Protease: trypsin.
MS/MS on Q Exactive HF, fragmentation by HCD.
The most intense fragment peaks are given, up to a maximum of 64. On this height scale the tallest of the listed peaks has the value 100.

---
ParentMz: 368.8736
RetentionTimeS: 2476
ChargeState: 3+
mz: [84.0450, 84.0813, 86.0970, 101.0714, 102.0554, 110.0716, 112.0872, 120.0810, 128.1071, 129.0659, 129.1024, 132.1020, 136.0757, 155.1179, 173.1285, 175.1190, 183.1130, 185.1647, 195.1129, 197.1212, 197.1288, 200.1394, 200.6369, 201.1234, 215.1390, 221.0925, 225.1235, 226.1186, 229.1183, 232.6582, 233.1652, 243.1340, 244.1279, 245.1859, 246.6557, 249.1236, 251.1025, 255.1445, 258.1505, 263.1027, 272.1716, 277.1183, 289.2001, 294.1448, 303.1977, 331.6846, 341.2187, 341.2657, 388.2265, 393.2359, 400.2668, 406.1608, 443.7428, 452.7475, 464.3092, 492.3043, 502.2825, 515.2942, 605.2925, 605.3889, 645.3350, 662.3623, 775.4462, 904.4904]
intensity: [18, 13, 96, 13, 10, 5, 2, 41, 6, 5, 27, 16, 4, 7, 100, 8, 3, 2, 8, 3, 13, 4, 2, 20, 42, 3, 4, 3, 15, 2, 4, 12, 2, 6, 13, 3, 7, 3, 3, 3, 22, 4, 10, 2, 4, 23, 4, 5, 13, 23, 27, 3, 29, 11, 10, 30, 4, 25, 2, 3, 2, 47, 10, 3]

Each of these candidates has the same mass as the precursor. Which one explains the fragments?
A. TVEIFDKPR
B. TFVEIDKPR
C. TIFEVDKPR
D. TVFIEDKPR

TVEIFDKPR (A).

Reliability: 0.99
Explained peaks: 84.0450 (immonium E-H2O), 84.0813 (immonium K-NH3), 86.0970 (immonium L/I), 102.0554 (immonium E), 112.0872 (immonium R-NH3), 120.0810 (immonium F), 173.1285 (a2), 175.1190 (y1), 183.1130 (b2-H2O), 200.6369 (y3^2), 201.1234 (b2), 215.1390 (int(EI-CO)), 225.1235 (int(EI-H2O)), 229.1183 (int(VE)), 243.1340 (int(EI)), 244.1279 (int(DK)), 255.1445 (y2-NH3), 258.1505 (y4^2), 263.1027 (int(FD)), 272.1716 (y2), 331.6846 (y5^2), 388.2265 (y6^2), 400.2668 (y3), 443.7428 (y7-H2O^2), 452.7475 (y7^2), 502.2825 (y8^2), 515.2942 (y4), 645.3350 (y5-NH3), 662.3623 (y5), 775.4462 (y6), 904.4904 (y7)